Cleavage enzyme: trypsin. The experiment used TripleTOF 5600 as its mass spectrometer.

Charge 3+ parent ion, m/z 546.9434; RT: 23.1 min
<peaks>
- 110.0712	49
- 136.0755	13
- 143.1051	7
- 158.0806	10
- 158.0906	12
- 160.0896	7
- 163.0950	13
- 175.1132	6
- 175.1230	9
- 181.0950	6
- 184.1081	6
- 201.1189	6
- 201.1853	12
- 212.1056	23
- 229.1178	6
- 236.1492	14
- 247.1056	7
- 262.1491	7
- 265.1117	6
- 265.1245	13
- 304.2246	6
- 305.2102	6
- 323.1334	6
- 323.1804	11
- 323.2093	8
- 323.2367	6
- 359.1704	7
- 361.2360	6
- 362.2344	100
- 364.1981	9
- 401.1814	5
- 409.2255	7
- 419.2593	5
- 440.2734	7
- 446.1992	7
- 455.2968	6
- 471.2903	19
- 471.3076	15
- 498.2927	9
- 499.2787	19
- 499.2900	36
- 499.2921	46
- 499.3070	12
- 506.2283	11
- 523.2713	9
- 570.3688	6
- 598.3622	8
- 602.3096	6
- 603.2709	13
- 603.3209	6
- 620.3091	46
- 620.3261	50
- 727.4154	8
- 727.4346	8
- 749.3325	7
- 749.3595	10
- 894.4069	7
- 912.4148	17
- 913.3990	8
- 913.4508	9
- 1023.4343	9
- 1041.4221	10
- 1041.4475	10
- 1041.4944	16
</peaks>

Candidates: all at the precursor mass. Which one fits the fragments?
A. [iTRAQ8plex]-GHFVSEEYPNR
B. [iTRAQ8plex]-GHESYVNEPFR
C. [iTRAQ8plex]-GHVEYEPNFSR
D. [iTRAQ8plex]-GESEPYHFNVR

[iTRAQ8plex]-GHVEYEPNFSR (C). How many b and y ions match? 3 for A, 2 for B, 11 for C and 1 for D.

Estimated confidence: secure
Peak identities: 110.0712 (H immonium) | 136.0755 (Y immonium) | 158.0906 (y1-NH3) | 229.1178 (int. VE) | 262.1491 (y2) | 305.2102 (whole tag) | 359.1704 (int. PNF) | 362.2344 (b1) | 409.2255 (y3) | 471.2903 (a2) | 499.2921 (b2) | 506.2283 (y4-NH3) | 523.2713 (y4) | 570.3688 (a3) | 598.3622 (b3) | 602.3096 (y5-H2O) | 620.3091 (y5) | 727.4154 (b4) | 749.3595 (y6) | 894.4069 (y7-H2O) | 912.4148 (y7) | 1023.4343 (y8-H2O) | 1041.4475 (y8)